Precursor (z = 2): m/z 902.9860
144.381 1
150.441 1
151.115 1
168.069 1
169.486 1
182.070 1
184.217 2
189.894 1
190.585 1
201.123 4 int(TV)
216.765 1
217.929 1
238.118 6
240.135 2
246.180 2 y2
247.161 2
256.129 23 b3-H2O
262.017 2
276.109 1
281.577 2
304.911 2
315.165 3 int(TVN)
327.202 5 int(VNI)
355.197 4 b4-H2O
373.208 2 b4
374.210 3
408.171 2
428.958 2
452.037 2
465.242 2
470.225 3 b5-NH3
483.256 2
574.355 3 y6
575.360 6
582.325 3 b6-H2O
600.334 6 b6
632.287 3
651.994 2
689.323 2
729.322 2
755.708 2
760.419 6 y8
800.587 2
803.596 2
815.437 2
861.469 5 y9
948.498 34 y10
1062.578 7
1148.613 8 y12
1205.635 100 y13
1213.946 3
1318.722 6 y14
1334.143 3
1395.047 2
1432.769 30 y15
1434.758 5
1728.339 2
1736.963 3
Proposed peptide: ATTVNIGSISTADGSALVK
Probability correct: 99%
Precursor mass error: -0.2 ppm
Matched intensity: 73%
Bonds covered: 9 of 18
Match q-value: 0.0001
From protein: Exosome complex component RRP43 (Exosc8, Q9D753)
Protein positions: 34-52
Taxon: Mus musculus
Order not shown by the fragments: A1-V4, S8-I9, A12-D13, G14-L17, V18-K19

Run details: The sample was taken from Mus musculus. The peptides come from proteins digested with trypsin. MS used: Q Exactive HF. The software merged each recognised isotope cluster into one peak at charge 1.